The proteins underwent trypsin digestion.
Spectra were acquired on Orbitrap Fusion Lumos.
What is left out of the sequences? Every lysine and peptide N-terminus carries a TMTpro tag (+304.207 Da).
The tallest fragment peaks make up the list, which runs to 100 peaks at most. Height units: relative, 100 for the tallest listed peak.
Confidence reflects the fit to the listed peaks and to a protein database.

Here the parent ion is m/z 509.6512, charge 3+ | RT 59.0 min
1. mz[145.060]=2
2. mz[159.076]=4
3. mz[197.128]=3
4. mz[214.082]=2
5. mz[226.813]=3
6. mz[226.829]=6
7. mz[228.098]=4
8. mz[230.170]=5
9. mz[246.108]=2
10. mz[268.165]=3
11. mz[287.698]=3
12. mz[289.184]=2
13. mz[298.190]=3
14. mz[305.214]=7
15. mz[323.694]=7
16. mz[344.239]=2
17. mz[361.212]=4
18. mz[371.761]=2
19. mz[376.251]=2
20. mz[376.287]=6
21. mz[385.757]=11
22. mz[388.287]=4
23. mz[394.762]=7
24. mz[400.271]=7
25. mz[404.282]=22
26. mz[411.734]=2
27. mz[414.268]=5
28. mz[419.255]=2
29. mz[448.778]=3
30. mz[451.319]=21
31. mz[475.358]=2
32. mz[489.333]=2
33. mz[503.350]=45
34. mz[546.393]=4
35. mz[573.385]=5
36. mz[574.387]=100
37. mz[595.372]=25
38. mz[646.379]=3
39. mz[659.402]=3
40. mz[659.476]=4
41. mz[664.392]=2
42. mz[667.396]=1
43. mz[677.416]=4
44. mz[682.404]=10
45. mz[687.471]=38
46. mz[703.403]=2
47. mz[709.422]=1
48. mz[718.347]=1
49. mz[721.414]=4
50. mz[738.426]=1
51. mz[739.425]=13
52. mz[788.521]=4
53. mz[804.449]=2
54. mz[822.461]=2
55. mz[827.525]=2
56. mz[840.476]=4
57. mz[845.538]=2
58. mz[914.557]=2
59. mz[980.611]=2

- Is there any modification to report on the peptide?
  No.

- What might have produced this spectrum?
  VVALTGSSGK
Confidence: 0.99
Close rivals: none

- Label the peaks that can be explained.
  145.060 [int. GS] | 159.076 [int. TG] | 228.098 [int. TGS-H2O] | 246.108 [int. TGS] | 289.184 [y3-H2O^2+] | 298.190 [y3^2+] | 305.214 [whole tag] | 361.212 [y5-H2O^2+] | 376.287 [a1] | 404.282 [b1] | 411.734 [y6-H2O^2+] | 451.319 [y1] | 475.358 [a2] | 503.350 [b2] | 546.393 [a3] | 574.387 [b3] | 595.372 [y3] | 659.476 [a4] | 664.392 [y4-H2O] | 682.404 [y4] | 687.471 [b4] | 721.414 [y5-H2O] | 739.425 [y5] | 788.521 [b5] | 822.461 [y6-H2O] | 827.525 [b6-H2O] | 840.476 [y6] | 845.538 [b6] | 914.557 [b7-H2O]